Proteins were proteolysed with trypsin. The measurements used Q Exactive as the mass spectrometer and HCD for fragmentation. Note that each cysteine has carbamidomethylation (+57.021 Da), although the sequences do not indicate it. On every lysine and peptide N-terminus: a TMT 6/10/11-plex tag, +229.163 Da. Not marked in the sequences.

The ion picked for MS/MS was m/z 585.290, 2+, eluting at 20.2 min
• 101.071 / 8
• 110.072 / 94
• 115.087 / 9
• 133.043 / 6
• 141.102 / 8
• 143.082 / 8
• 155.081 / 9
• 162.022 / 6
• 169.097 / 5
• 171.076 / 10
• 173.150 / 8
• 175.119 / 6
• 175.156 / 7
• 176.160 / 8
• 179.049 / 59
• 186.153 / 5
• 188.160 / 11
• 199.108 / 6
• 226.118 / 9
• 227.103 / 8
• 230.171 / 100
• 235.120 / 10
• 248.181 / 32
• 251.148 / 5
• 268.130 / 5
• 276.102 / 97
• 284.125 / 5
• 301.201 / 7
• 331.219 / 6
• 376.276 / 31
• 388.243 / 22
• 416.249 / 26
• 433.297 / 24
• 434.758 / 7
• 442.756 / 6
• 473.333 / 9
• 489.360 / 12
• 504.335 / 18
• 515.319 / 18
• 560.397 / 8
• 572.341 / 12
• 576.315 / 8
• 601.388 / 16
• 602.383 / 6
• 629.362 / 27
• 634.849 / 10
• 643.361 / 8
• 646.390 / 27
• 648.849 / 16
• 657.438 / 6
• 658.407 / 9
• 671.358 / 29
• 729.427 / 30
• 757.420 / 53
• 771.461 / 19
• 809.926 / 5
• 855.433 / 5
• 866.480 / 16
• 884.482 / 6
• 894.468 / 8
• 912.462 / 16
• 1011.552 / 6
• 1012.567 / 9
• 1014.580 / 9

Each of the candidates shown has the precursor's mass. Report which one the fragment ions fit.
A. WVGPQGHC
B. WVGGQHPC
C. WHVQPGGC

B, which is WVGGQHPC.

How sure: 0.99
Peaks accounted for: Imm-Q = 101.071, Imm-H = 110.072, Imm-C(cam) = 133.043, y1+ = 179.049, tag ion = 230.171, y2+ = 276.102, b1+ = 416.249, b2+ = 515.319, b3+ = 572.341, b4+ = 629.362, a5+ = 729.427, b5+ = 757.420